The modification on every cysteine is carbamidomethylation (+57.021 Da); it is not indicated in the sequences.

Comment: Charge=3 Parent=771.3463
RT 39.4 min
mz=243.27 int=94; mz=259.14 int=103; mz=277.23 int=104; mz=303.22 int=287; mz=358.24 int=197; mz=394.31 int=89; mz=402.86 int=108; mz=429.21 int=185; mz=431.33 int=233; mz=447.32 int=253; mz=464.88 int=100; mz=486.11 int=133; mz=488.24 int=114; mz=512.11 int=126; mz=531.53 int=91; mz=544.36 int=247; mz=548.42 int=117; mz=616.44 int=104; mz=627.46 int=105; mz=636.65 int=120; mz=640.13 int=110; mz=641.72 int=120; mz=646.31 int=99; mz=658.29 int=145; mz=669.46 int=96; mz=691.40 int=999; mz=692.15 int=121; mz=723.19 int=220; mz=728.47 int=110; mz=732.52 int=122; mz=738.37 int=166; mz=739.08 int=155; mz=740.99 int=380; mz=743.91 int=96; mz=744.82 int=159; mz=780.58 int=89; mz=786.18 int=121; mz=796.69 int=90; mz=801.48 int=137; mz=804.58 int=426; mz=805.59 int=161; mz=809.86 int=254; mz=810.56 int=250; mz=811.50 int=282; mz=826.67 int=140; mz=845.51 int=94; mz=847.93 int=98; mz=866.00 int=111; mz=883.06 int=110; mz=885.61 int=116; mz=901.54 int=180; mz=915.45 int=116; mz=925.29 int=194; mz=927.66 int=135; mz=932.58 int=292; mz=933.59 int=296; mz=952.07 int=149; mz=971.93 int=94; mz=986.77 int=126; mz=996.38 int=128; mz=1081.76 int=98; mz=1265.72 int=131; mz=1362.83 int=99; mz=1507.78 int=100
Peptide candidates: no confident match

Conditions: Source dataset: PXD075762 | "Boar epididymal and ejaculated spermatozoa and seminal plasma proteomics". The origin of the sample is Sus scrofa domesticus. SDS protein extraction, SDS-PAGE (4-20%) cut into 20 bands, in-gel digestion, C18 zip-tip cleanup; nanoLC (PepMap C18 50 cm, 90 min gradient) on LTQ Orbitrap Velos, positive DDA top-20 CID. Conditions of this sample: strain: Pietrain; material: ejaculated spermatozoa; health: mature fertile; fraction: gel band 16; extract: SDS extraction, SDS-PAGE in-gel tryptic digest. Digest: trypsin. MS instrument: LTQ Orbitrap Velos | fragmentation: CID. Fragment m/z values are accurate only to about 0.5.